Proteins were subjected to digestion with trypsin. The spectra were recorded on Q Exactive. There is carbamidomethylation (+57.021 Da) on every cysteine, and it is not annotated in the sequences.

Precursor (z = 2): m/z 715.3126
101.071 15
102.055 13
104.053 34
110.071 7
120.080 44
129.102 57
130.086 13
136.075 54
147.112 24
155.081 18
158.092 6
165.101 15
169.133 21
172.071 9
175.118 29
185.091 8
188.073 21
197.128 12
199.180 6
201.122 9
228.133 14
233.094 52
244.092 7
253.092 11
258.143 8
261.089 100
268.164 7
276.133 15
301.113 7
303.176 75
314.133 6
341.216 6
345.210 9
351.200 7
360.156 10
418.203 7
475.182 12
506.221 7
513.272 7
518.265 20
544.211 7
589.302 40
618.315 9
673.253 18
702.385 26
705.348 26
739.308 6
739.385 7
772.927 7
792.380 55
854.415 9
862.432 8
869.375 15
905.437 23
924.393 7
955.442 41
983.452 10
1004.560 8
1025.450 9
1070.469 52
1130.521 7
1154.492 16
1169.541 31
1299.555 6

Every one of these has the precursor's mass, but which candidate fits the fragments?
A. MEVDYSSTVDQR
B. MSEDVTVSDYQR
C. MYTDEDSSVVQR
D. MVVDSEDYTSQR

A fits best.

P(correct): 90%
Peaks accounted for: 101.07 = imm. Q | 102.06 = imm. E | 104.05 = imm. M | 136.08 = imm. Y | 158.09 = y1-NH3 | 175.12 = y1 | 201.12 = internal TV | 233.09 = a2 | 244.09 = internal DQ | 261.09 = b2 | 303.18 = y2 | 360.16 = b3 | 418.20 = y3 | 475.18 = b4 | 618.32 = y5 | 705.35 = y6 | 792.38 = y7 | 955.44 = y8 | 1070.47 = y9 | 1169.54 = y10